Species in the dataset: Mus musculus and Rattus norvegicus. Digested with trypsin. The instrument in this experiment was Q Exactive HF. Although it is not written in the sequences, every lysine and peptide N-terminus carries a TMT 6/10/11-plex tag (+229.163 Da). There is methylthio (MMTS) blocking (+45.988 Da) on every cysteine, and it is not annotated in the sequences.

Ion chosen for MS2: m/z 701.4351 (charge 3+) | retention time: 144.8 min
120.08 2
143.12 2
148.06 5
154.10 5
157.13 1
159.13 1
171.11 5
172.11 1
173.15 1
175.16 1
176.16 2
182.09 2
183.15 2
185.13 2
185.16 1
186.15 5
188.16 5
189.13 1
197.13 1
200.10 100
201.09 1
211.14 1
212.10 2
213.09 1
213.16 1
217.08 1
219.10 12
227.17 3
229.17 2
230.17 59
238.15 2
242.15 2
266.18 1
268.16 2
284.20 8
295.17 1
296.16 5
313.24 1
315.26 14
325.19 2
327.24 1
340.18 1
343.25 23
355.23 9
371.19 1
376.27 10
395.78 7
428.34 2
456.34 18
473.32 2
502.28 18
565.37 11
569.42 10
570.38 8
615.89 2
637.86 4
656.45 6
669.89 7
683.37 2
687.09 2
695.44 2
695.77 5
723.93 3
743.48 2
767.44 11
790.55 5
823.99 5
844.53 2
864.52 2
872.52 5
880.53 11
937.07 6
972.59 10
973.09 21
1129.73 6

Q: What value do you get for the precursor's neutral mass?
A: The value is 2101.283 Da, the product of (m/z − 1.00728) and 3.

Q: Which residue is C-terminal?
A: That is lysine (K).

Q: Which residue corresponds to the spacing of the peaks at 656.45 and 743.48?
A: A gap of 87.03 fits serine (S), residue mass 87.03.

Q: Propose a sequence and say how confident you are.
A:
#1 LLLSSETPIEGKK: confident, 99%

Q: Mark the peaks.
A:
376.27 y(1)
790.55 y(3)
395.78 y(3)²⁺
1129.73 y(6)
565.37 y(6)²⁺
615.89 y(7)²⁺
723.93 y(9)²⁺
767.44 y(10)²⁺
823.99 y(11)²⁺
880.53 y(12)²⁺
343.25 b(1)
456.34 b(2)
569.42 b(3)
656.45 b(4)
743.48 b(5)
872.52 b(6)
315.26 a(1)
428.34 a(2)
844.53 a(6)
695.44 precursor-H2O³⁺
695.77 precursor-NH3³⁺
340.18 internal PIE
230.17 cleaved tag